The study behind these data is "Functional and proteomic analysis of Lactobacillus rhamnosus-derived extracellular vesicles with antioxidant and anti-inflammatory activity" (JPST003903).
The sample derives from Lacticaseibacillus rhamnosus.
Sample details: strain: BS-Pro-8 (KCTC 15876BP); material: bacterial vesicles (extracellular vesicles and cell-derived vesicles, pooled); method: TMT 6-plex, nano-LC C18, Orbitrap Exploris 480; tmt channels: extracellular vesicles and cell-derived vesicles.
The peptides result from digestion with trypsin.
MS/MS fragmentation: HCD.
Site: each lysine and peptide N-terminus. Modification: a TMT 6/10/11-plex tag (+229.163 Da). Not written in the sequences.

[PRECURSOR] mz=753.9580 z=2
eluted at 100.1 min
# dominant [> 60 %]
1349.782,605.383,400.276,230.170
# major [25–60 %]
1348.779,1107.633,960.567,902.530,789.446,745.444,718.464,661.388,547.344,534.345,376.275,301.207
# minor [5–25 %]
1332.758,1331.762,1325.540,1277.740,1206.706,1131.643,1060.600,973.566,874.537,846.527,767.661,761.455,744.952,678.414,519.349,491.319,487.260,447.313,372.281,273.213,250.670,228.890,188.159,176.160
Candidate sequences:
#1 AVFNQIASAK	99%
Mods: only the fixed ones; Elemental formula: C63[13C]8H117N15[15N]2O18; Theoretical neutral mass: 1505.8972 Da; Intensity explained: 75%; From protein: Lipoprotein (E6L36_04730, A0A508YR86); Taxon: Lacticaseibacillus rhamnosus; Measured neutral mass: 1505.901 Da
Explained peaks:
intact tag 230.170
a1 273.213
b1 301.207
a2 372.281
y1 376.275
b2 400.276
y2 447.313
a3 519.349
y3 534.345
b3 547.344
y4 605.383
b4 661.388
y5 718.464
precursor-18^2 744.952
precursor-17^2 745.444
a5 761.455
b5 789.446
y6 846.527
a6 874.537
b6 902.530
y7 960.567
b7 973.566
b8 1060.600
y8 1107.633
b9 1131.643
y9 1206.706